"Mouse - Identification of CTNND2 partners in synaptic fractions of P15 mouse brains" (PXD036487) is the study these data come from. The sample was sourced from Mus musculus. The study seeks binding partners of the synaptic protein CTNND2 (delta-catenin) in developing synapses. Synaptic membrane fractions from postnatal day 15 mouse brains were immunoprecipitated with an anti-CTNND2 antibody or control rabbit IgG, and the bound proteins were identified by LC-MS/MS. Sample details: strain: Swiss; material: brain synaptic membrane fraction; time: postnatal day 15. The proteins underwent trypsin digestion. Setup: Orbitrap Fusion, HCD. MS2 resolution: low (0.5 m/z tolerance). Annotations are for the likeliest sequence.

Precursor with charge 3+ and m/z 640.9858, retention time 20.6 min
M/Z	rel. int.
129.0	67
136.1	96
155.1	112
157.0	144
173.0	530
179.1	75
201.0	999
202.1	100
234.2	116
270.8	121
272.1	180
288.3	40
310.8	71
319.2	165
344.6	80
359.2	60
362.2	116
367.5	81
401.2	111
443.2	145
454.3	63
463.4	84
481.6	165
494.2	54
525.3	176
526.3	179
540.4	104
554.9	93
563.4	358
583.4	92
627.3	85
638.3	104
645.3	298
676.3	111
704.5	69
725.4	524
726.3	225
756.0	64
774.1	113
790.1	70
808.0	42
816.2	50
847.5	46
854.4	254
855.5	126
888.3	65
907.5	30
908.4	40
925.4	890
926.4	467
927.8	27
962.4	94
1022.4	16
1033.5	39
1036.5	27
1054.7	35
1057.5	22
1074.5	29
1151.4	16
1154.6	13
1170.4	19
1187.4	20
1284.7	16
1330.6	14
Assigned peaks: y2-NH3 = 201.0; b2 = 173.0; y6 = 645.3; y3 = 319.2; b9++ = 481.6; b4 = 443.2; b5++ = 270.8; b2-H2O = 155.1; b5 = 540.4; b9 = 962.4; y6-H2O = 627.3; b7++ = 367.5; y1-H2O = 129.0; y8 = 888.3; b8 = 847.5; b10 = 1033.5; y10 = 1074.5; y11 = 1187.4; y12 = 1284.7
First choice: TARNPPPLDANEPDNTAK - 0.99
PTMs: none
Formula: C80H129N25O30
Calculated mass: 1919.9337 Da
Matched intensity: 36%
Bond coverage: 10 of 17
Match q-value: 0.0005
Protein match: Lipoyl synthase, mitochondrial (Lias, Q99M04)
Residues: 147-164
Species: Mus musculus
Observed mass: 1919.936 Da
Order not fixed by the main ion series: T1-A2, R3-N4, N11-E12, P13-N15, T16-K18